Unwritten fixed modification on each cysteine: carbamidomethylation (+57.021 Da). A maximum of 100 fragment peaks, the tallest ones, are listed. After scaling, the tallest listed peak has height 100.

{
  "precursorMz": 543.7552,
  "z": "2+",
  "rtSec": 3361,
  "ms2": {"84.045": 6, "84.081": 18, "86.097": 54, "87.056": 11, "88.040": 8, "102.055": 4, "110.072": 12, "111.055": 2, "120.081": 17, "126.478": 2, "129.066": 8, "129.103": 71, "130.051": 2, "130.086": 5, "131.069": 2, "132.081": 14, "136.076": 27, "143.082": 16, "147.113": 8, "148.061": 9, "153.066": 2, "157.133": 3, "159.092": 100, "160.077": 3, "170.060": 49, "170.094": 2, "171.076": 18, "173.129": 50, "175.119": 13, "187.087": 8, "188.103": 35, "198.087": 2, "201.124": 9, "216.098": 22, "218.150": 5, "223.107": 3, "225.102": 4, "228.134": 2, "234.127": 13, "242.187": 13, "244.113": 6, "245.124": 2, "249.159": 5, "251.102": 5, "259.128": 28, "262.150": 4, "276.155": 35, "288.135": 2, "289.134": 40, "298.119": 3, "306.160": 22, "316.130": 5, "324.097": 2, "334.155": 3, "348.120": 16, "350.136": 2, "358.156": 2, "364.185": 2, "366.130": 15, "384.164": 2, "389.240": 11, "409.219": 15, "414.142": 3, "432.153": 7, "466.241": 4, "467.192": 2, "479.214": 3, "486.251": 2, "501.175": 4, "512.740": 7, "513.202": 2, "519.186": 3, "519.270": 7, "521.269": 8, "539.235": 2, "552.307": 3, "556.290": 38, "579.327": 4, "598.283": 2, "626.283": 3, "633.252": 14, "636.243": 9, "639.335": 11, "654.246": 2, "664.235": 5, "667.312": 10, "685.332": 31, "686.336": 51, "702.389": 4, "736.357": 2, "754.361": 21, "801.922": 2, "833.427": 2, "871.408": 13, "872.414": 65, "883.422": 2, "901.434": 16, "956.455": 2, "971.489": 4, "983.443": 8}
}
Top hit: NTWEFFSR
Confidence: 99%
Alternatives: none in contention
PTMs: none | Formula: C51H67N13O14 | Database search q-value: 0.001
Interpreted peaks: 84.045 imm E-H2O, 87.056 a1, 102.055 imm E, 120.081 imm F, 159.092 imm W, 175.119 y1, 188.103 a2, 198.087 b2-H2O, 216.098 b2, 245.124 y2-NH3, 262.150 y2, 384.164 b3-H2O, 409.219 y3, 513.202 b4-H2O, 556.290 y4, 667.312 y5-H2O, 685.332 y5, 871.408 y6

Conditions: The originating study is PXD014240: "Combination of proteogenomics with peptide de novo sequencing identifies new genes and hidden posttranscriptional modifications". The sample analysed here came from Sordaria macrospora. Digested with trypsin.